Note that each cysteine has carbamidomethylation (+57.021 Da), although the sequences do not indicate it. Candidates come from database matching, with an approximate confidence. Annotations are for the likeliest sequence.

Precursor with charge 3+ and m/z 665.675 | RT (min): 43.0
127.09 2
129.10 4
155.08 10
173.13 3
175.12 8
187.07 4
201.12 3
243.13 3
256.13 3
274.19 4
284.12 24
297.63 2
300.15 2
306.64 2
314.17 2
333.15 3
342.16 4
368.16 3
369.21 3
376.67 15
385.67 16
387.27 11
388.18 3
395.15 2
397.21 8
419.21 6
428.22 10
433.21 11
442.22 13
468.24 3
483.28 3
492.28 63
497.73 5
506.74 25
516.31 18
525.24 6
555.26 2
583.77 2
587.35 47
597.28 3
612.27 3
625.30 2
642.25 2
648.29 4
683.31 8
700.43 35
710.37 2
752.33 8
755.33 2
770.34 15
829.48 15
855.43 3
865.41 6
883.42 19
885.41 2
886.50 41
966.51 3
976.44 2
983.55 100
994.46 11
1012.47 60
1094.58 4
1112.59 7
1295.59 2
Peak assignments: 127.09 = internal PG-CO, 155.08 = internal PG, 173.13 = internal SL-CO, 175.12 = y1+, 187.07 = internal GE, 201.12 = internal SL, 243.13 = internal LE, 256.13 = b3-NH3+, 274.19 = y2+, 284.12 = internal EPG, 297.63 = b6-H2O++, 300.15 = internal GEL, 306.64 = b6++, 314.17 = internal ELA, 333.15 = b7-H2O++, 342.16 = b7++, 376.67 = b8-H2O++, 385.67 = b8++, 387.27 = y3+, 388.18 = b4+, 397.21 = internal LEPG, 433.21 = b9-H2O++, 442.22 = b9++, 468.24 = internal PGELA, 483.28 = y9-H2O++, 492.28 = y9++, 497.73 = b10-H2O++, 506.74 = b10++, 516.31 = y4+, 525.24 = b5+, 555.26 = b11++, 583.77 = b12++, 587.35 = y5+, 597.28 = internal PGELAE, 612.27 = b6+, 648.29 = b13++, 683.31 = b7+, 700.43 = y6+, 752.33 = b8-H2O+, 770.34 = b8+, 829.48 = y7+, 855.43 = a9+, 865.41 = b9-H2O+, 883.42 = b9+, 886.50 = y8+, 983.55 = y9+, 994.46 = b10-H2O+, 1012.47 = b10+, 1094.58 = y10-H2O+, 1112.59 = y10+, 1295.59 = b13+
Putative IDs:
1. KGSDHSASLEPGELAELVR, probability 0.99
Modifications: none
Chemical formula: C84H139N25O31
Calculated monoisotopic mass: 1994.0069 Da
Share of listed intensity explained: 94%
Bond coverage: 15 of 18
From protein: N-acetylneuraminate-9-phosphate synthase (NANS, Q9NR45)
Residues: 246-264
Organism: Homo sapiens

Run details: The sample originates from Homo sapiens. Fragmentation | HCD.